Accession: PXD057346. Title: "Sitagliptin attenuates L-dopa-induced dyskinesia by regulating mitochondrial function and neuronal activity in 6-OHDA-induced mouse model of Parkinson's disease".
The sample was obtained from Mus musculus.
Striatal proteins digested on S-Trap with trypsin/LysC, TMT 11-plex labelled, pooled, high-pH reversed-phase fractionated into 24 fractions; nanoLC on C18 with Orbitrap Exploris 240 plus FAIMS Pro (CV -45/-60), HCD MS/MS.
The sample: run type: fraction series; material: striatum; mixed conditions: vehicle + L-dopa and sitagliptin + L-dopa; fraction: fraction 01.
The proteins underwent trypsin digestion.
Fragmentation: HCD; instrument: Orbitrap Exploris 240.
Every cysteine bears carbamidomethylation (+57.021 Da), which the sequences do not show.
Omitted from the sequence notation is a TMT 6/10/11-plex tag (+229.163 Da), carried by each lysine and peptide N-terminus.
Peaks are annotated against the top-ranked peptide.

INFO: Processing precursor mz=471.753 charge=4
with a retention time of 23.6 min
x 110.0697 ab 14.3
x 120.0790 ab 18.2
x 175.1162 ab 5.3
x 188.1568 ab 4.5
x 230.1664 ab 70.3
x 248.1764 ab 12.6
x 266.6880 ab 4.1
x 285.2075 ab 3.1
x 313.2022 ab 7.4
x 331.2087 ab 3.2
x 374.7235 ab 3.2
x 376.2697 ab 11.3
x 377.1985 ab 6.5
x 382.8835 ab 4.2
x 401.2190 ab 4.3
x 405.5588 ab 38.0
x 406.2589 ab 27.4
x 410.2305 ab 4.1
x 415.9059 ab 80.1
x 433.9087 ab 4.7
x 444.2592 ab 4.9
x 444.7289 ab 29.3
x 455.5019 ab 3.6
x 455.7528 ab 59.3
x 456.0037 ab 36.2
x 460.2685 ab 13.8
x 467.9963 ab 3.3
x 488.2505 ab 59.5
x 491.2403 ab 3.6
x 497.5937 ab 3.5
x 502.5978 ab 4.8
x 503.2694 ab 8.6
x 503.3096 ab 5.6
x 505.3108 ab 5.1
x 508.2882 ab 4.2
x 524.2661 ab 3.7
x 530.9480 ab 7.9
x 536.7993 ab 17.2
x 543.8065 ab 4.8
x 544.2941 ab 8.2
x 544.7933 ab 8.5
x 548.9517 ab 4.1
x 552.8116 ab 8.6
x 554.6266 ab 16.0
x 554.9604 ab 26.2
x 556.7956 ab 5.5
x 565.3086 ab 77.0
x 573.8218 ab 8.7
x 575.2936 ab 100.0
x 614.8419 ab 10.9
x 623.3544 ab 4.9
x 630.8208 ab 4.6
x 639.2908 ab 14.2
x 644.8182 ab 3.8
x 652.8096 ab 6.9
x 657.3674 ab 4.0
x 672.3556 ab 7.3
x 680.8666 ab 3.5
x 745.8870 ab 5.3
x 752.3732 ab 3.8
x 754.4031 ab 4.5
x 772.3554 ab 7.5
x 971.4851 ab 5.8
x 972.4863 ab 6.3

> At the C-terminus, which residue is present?
It is lysine (K).

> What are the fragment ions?
120.0790 imm F, 230.1664 whole tag, 266.6880 y2++, 331.2087 y3++, 374.7235 y4++, 376.2697 y1+, 377.1985 b1+, 382.8835 y8+++, 415.9059 y9+++, 444.2592 y5-NH3++, 455.7528 prec-CH4SO++++, 456.0037 prec-CH4SO++++ 13C, 460.2685 b2-CH4SO+, 503.2694 y11+++, 508.2882 y6-NH3++, 524.2661 b2+, 536.7993 y7-NH3++, 565.3086 y8-NH3++, 573.8218 y8++, 575.2936 b3-CH4SO+, 614.8419 y9-NH3++, 623.3544 y9++, 639.2908 b3+, 672.3556 y10-NH3++, 680.8666 y10++, 745.8870 y11-NH3++, 754.4031 y11++

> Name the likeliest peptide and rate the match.
M(+15.99)FDVGGQRSERK
Probability: 0.99

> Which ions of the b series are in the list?
b1, b2 and b3.

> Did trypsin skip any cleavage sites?
2 missed, following R8 and R11.

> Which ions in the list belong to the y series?
y1, y2, y3, y4, y8, y9, y10 and y11.